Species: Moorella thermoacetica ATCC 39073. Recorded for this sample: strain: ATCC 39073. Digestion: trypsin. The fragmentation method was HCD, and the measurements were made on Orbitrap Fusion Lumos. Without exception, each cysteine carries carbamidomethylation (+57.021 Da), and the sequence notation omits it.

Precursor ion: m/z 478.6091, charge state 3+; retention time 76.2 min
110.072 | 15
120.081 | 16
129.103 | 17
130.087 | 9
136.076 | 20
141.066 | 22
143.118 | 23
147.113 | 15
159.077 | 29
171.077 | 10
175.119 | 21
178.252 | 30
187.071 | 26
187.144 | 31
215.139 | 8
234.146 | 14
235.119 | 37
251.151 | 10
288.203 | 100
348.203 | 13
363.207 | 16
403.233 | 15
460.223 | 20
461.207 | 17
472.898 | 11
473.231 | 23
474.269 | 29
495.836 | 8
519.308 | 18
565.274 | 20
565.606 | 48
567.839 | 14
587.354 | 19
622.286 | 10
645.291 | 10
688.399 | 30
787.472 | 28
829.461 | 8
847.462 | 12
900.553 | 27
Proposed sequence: GELPHLVTLADIR
Estimated probability: 0.99
Close rivals: none close
Mods: none | Molecular formula: C64H108N18O19 | Share of listed intensity explained: 58% | Precursor neutral mass: 1432.805 Da | Order taken from the database: G1-E2
Ions assigned: Imm-H (110.072) | a2 (159.077) | y1 (175.119) | b2 (187.071) | internal-TL-CO (187.144) | internal-TL (215.139) | internal-PH (235.119) | internal-HL (251.151) | y2 (288.203) | internal-LPH (348.203) | y3 (403.233) | y4 (474.269) | y9^2+ (519.308) | y10^2+ (567.839) | y5 (587.354) | y6 (688.399) | y7 (787.472) | b8-H2O (829.461) | b8 (847.462) | y8 (900.553)